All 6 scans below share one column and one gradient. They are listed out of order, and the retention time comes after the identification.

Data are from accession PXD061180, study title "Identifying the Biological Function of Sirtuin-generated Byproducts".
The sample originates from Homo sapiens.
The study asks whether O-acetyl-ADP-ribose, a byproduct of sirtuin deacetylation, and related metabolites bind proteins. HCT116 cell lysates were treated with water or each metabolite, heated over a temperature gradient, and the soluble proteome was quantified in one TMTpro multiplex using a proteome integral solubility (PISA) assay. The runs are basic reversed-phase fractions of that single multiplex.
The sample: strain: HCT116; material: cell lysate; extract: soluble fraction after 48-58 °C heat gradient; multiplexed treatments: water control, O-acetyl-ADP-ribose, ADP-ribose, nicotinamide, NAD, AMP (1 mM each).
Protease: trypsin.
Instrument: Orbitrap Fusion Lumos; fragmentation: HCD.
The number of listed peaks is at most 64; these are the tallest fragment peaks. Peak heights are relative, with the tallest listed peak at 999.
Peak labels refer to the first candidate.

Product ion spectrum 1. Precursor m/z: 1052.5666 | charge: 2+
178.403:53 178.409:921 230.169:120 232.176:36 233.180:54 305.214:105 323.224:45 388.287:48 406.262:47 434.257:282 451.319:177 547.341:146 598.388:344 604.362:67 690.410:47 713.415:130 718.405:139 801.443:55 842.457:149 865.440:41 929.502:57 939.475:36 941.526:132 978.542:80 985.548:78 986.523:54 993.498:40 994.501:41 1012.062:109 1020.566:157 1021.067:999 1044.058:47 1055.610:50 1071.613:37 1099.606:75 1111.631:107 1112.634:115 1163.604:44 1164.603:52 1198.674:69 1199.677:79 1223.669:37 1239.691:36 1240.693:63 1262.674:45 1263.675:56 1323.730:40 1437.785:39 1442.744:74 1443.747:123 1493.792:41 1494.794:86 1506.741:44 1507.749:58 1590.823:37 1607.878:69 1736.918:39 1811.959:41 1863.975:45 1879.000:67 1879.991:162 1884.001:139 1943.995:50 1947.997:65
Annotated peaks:
- intact tag, 305.214
- a1, 406.262
- b1, 434.257
- y1, 451.319
- b2, 547.341
- y2, 598.388
- b3, 604.362
- a4, 690.410
- y3, 713.415
- b4, 718.405
- b5-CH4SO, 801.443
- y4, 842.457
- b5, 865.440
- b6-CH4SO, 929.502
- y5, 941.526
- b7-CH4SO, 986.523
- b6, 993.498
- b6 iso1, 994.501
- parent-CH4SO 2+, 1020.566
- parent-NH3 2+, 1044.058
- b8-CH4SO, 1099.606
- y7, 1111.631
- y7 iso1, 1112.634
- b8, 1163.604
- b8 iso1, 1164.603
- b9-CH4SO, 1198.674
- b9-CH4SO iso1, 1199.677
- y8, 1239.691
- b9, 1262.674
- b9 iso1, 1263.675
- b11-CH4SO, 1442.744
- b11-CH4SO iso1, 1443.747
- y11-CH4SO, 1493.792
- b11, 1506.741
- b11 iso1, 1507.749
Sequences that fit: {"(+304.21)-ELGNM(+15.99)QGLVEDFK(+304.21)": 0.99}
RT: 54.7 min

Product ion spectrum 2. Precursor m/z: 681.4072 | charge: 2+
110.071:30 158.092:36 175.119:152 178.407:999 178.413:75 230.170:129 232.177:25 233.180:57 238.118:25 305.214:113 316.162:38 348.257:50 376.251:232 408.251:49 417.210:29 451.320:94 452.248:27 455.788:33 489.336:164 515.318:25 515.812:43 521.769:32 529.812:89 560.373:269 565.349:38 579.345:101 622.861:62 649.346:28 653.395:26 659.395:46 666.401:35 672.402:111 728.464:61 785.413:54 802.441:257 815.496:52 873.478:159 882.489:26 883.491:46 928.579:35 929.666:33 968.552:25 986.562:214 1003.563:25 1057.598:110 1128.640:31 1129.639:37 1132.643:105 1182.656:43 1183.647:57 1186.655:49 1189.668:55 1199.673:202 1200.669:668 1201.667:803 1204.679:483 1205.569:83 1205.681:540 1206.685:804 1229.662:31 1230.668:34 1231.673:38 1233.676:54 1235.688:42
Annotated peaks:
- y1-NH3, 158.092
- y1, 175.119
- intact tag, 305.214
- y3-NH3, 316.162
- a1, 348.257
- b1, 376.251
- y4-NH3, 417.210
- b2, 489.336
- b3, 560.373
- parent-H2O 2+, 672.402
- b5, 728.464
- y8-NH3, 785.413
- y8, 802.441
- b6, 815.496
- y9, 873.478
- b7, 928.579
- y10-H2O, 968.552
- y10, 986.562
Sequences that fit: {"(+304.21)-ALAPASLTSAR": 0.99}
RT: 29.1 min

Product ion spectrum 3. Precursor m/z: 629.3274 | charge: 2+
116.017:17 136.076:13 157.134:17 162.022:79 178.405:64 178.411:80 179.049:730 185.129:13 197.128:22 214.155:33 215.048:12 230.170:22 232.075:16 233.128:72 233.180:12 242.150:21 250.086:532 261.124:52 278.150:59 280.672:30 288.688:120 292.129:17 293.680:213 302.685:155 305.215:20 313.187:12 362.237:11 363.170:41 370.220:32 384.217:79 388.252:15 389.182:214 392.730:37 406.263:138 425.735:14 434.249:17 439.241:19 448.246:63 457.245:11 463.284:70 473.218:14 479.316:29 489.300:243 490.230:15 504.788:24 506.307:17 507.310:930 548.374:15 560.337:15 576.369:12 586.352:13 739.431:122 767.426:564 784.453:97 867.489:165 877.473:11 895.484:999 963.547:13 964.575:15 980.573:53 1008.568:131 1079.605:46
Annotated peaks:
- immonium Y, 136.076
- internal IA-CO, 157.134
- y1, 179.049
- internal IA, 185.129
- internal QI-CO, 214.155
- y2-H2O, 232.075
- internal PY-CO, 233.128
- internal QI, 242.150
- y2, 250.086
- internal PY, 261.124
- internal YQ, 292.129
- intact tag, 305.215
- internal QIA, 313.187
- y3, 363.170
- internal PYQ, 389.182
- b1, 406.263
- y4-H2O, 473.218
- a2, 479.316
- b2-H2O, 489.300
- internal TPYQ, 490.230
- b2, 507.310
- a3, 576.369
- b3-H2O, 586.352
- a4, 739.431
- b4, 767.426
- a5, 867.489
- b5-H2O, 877.473
- b5, 895.484
- a6, 980.573
- b6, 1008.568
- b7, 1079.605
Sequences that fit: {"(+304.21)-TTPYQIAC(+57.02)": 0.99}
RT: 25.1 min

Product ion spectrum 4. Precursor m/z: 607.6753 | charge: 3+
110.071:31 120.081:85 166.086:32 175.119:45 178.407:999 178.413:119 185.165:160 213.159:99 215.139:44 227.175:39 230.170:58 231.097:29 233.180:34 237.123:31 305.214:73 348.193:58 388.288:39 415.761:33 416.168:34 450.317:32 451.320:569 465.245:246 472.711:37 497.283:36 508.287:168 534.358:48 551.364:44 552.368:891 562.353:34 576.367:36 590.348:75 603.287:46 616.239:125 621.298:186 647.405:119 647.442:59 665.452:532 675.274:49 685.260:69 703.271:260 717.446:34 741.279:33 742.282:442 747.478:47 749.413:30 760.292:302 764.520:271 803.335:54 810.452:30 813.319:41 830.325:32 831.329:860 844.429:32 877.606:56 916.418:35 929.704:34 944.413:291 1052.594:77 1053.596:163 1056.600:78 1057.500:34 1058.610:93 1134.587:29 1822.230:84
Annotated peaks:
- internal IV-CO, 185.165
- internal IV, 213.159
- internal LT, 215.139
- internal II, 227.175
- intact tag, 305.214
- y1, 451.320
- b1, 465.245
- y2-H2O, 534.358
- y8-NH3 2+, 551.364
- y2, 552.368
- b2, 616.239
- y3-H2O, 647.442
- y3, 665.452
- a3, 675.274
- b3-H2O, 685.260
- b3, 703.271
- b4-H2O, 742.282
- b4, 760.292
- y4, 764.520
- a5, 803.335
- b5-H2O, 813.319
- b5, 831.329
- y5, 877.606
- a6, 916.418
- b6, 944.413
- b7, 1057.500
Sequences that fit: {"(+304.21)-C(+57.02)C(+47.98)SGAIIVLTK(+304.21)": 0.90}
RT: 68.4 min

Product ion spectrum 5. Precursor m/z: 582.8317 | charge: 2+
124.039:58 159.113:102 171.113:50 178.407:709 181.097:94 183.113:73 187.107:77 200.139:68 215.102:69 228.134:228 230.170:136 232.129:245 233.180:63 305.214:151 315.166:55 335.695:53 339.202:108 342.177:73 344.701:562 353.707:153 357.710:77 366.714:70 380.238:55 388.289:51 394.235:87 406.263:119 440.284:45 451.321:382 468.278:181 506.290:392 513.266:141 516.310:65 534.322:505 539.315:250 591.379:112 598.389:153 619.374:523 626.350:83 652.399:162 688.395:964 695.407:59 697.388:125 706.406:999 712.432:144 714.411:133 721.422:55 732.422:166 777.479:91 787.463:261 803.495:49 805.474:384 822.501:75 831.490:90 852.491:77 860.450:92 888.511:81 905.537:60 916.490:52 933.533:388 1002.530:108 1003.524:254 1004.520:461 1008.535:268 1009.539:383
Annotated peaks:
- y2-NH3, 215.102
- y2, 232.129
- intact tag, 305.214
- internal SVQ, 315.166
- y3-H2O, 342.177
- b3, 506.290
- a4, 591.379
- b4, 619.374
- b5-H2O, 688.395
- b5, 706.406
- a6, 777.479
- b6-H2O, 787.463
- b6, 805.474
- a7, 905.537
- b7, 933.533
Sequences that fit: {"(+304.21)-GGSISVQVN": 0.99}
RT: 22.4 min

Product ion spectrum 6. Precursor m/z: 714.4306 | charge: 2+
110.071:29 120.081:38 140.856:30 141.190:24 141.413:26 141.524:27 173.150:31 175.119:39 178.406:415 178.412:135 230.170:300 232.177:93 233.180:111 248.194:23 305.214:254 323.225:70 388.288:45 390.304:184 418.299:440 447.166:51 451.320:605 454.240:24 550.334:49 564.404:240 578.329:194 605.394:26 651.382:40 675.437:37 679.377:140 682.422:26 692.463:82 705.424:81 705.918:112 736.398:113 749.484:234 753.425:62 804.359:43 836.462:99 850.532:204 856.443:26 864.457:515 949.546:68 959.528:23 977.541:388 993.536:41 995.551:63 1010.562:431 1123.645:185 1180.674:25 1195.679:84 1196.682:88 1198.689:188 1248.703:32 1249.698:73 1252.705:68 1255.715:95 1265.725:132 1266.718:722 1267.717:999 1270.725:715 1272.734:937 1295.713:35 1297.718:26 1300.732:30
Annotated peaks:
- intact tag, 305.214
- a1, 390.304
- b1, 418.299
- internal C(+57.02)TGQ, 447.166
- y1, 451.320
- a2, 550.334
- y2, 564.404
- b2, 578.329
- a3, 651.382
- y3-NH3, 675.437
- b3, 679.377
- y3, 692.463
- parent-H2O 2+, 705.424
- parent-NH3 2+, 705.918
- b4, 736.398
- y4, 749.484
- a5, 836.462
- y5, 850.532
- b5, 864.457
- a6, 949.546
- b6-H2O, 959.528
- b6, 977.541
- y6-NH3, 993.536
- y6, 1010.562
Sequences that fit: {"(+304.21)-LC(+57.02)TGQIK(+304.21)": 0.99}
RT: 25.9 min